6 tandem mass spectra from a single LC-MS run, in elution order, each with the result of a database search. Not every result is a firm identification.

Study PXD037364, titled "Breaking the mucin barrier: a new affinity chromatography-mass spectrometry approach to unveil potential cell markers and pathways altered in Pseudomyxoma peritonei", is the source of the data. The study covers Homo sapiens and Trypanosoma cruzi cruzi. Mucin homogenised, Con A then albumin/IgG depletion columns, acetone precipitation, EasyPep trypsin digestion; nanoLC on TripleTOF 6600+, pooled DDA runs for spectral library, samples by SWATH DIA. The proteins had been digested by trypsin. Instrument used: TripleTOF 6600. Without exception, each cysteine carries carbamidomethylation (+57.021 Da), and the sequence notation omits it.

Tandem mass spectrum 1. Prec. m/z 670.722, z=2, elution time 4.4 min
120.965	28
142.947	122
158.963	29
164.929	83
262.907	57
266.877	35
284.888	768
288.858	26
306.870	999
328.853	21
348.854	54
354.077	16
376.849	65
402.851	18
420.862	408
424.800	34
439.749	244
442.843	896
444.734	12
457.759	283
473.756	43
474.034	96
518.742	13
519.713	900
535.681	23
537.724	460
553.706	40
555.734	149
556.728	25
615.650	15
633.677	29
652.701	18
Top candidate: no peptide assigned

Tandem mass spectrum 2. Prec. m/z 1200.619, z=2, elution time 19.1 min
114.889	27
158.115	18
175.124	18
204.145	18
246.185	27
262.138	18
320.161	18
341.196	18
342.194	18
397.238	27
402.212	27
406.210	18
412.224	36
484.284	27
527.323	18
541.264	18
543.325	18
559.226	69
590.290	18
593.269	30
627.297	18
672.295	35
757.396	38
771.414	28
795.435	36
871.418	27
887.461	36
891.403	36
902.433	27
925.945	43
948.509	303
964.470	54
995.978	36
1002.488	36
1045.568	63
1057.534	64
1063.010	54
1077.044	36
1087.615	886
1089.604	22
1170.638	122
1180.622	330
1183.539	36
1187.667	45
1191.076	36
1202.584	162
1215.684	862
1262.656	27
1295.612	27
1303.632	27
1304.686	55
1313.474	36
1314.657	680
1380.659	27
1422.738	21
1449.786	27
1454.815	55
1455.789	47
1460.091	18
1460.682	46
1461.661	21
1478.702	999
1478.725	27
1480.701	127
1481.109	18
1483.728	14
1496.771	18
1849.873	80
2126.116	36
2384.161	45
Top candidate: not identified

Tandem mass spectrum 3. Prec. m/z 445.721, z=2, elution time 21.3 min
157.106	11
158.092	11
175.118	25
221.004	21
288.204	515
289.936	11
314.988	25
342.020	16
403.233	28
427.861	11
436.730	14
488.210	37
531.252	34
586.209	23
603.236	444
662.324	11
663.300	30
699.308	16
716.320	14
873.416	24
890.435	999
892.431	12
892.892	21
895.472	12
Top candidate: RSEDDLR - tentative, 50% / other - tentative, 50%
Fragment matches:
158.092 y1-NH3
175.118 y1
288.204 y2
403.233 y3
488.210 b4
586.209 b5-NH3
603.236 b5
716.320 b6
890.435 prec

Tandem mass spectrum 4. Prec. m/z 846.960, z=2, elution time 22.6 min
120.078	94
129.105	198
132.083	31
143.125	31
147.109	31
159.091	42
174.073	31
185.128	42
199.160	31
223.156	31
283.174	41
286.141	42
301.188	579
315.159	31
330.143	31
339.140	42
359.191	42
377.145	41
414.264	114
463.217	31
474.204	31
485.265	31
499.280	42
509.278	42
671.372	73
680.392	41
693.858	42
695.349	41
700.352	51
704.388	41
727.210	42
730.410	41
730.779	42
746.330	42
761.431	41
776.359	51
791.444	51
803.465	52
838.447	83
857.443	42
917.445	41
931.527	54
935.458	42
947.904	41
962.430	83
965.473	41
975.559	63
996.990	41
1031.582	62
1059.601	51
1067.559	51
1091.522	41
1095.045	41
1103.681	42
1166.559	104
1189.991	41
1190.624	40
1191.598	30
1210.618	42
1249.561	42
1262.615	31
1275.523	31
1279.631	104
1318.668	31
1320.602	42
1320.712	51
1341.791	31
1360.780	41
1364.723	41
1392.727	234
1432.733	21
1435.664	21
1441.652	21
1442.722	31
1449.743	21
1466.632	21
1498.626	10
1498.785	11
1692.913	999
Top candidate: WFQQKYDGIILPGK - tentative, 60% / other - tentative, 40%
Fragment matches:
159.091 imm W
283.174 y3-H2O
286.141 DGI internal
301.188 y3
414.264 y4
671.372 y12-H2O 2+
680.392 y12 2+
700.352 b5-H2O
838.447 prec-NH3 2+
975.559 y9
1166.559 b9
1262.615 b10-NH3
1279.631 b10
1364.723 a11
1392.727 b11
1692.913 prec

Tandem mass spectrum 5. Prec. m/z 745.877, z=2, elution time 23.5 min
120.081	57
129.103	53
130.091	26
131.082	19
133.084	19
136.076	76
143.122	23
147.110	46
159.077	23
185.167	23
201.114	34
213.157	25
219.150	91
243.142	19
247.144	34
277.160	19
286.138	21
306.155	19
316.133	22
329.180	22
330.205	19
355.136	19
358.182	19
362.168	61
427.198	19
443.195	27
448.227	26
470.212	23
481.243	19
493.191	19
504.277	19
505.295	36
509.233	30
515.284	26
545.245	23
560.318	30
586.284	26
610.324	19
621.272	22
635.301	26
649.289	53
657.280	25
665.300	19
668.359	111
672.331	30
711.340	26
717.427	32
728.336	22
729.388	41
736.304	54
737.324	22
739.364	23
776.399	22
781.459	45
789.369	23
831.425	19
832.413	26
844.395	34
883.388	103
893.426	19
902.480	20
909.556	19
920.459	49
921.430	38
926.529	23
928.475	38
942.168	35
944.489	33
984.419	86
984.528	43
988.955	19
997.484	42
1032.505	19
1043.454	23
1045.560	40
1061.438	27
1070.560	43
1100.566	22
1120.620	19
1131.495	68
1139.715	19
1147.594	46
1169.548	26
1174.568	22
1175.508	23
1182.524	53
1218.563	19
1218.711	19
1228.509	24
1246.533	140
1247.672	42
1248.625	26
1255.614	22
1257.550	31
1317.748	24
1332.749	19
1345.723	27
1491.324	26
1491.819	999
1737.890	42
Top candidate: not identified

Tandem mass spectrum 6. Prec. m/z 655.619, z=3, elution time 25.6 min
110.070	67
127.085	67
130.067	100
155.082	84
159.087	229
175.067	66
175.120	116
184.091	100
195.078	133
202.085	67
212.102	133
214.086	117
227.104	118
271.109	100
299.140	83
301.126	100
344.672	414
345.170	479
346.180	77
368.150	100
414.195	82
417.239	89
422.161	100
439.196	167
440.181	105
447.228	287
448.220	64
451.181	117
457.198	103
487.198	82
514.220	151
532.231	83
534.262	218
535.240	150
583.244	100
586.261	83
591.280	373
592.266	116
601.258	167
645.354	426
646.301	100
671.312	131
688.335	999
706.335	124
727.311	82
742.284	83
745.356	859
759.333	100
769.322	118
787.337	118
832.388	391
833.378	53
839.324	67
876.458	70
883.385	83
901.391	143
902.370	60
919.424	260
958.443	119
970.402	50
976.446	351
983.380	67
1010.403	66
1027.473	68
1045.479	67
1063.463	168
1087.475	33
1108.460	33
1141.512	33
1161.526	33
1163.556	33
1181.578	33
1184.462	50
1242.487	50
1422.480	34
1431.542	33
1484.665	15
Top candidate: no confident match